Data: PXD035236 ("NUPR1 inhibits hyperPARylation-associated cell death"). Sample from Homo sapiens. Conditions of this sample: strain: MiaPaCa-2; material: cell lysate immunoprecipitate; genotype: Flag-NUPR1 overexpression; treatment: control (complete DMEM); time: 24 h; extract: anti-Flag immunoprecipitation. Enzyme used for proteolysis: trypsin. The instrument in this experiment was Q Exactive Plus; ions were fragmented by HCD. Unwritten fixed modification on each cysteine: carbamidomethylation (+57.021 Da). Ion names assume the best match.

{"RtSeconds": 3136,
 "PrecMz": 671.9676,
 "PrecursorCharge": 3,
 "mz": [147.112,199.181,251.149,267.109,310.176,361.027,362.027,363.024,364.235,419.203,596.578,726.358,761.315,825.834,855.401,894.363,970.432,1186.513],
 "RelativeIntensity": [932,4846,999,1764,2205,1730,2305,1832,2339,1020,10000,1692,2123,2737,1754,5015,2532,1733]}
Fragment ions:
- 596.578: y14 3+
- 894.363: y14 2+
- 199.181: a2
- 825.834: y13 2+
- 970.432: y7
- 364.235: b3
- 310.176: y2
- 761.315: y12 2+
- 267.109: int(HE)
- 855.401: y6
- 1186.513: y9
- 726.358: y5
- 419.203: y6-H2O 2+
- 251.149: int(IH)
- 147.112: y1
Best hit: IIHEDGYSEDECKQYK
Reliability: 0.99
Formula: C86H128N22O32S
Theoretical neutral mass: 2012.8786 Da
Error: +1.2 ppm
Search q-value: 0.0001
From protein: Guanine nucleotide-binding protein G(i) subunit alpha-3 (GNAI3, P08754)
Species: Homo sapiens
Order taken from the database: D5-Y7, S8-E9, C12-Q14